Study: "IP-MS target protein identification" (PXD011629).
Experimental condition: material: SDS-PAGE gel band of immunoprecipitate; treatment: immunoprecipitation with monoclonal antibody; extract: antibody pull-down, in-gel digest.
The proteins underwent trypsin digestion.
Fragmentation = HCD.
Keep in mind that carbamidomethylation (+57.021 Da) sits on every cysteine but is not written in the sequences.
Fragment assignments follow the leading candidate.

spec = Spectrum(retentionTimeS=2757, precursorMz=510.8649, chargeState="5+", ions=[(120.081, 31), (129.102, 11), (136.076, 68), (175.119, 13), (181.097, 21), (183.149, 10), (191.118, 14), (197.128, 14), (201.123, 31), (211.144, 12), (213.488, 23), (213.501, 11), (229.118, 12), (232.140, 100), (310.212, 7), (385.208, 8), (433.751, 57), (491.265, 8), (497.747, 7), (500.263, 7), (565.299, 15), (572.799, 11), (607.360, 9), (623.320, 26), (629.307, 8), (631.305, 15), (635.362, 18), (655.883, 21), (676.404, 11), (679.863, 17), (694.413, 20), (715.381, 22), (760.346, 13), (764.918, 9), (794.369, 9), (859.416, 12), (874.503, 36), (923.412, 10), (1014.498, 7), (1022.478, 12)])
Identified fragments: 175.12 (y1 +R) | 232.14 (y2 +G) | 433.75 (y7²⁺) | 491.27 (y8²⁺ +D) | 572.80 (y9²⁺ +Y) | 623.32 (y10²⁺ +T) | 679.86 (y11²⁺ +L) | 715.38 (y12²⁺ +A) | 764.92 (y13²⁺ +V) | 229.12 (b2 +VE) | 859.42 (b7) | 1022.48 (b8 +Y) | 201.12 (a2) | 500.26 (int VRPM[Oxidation]) | 136.08 (immonium Y)
Shortlist:
#1 VEVRPM[Oxidation]MYVALTYDHRLIDGR: low
#2 VEVRPMM[Oxidation]YVALTYDHRLIDGR: low